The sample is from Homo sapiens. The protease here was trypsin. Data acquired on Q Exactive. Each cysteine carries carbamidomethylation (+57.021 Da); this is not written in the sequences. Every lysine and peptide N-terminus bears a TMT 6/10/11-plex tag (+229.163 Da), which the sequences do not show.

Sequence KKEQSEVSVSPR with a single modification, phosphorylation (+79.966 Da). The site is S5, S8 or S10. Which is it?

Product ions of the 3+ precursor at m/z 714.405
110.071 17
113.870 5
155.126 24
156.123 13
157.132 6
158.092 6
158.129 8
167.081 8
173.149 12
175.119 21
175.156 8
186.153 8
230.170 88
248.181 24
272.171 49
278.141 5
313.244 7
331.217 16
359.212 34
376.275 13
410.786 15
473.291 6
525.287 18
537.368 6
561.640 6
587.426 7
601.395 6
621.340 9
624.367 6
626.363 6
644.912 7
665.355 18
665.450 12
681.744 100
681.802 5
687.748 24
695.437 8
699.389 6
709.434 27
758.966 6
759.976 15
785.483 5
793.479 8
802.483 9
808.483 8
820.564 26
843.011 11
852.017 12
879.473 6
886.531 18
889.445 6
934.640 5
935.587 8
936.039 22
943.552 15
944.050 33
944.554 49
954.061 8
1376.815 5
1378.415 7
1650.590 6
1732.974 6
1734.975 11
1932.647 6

With the modification on S10 there is a fit to b8++ at 802.483 and b9++ at 852.017; with it on S8 there is not. What is seen for b6++ at 709.434, b8++ at 802.483 and b9++ at 852.017 fits S10 and does not fit S5. Position of the modification: S10. Written out: KKEQSEVSVS[+79.9663]PR.

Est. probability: 95%
Peak labels:
175.119: y1
272.171: y2
587.426: b1
537.368: b3++
601.395: b4++
644.912: b5++
709.434: b6++
758.966: b7++
802.483: b8++
852.017: b9++
158.092: y1-NH3
626.363: y6-H3PO4
793.479: b8-H2O++
843.011: b9-H2O++
886.531: b10-H3PO4++
681.744: parent-H3PO4+++
230.170: tag ion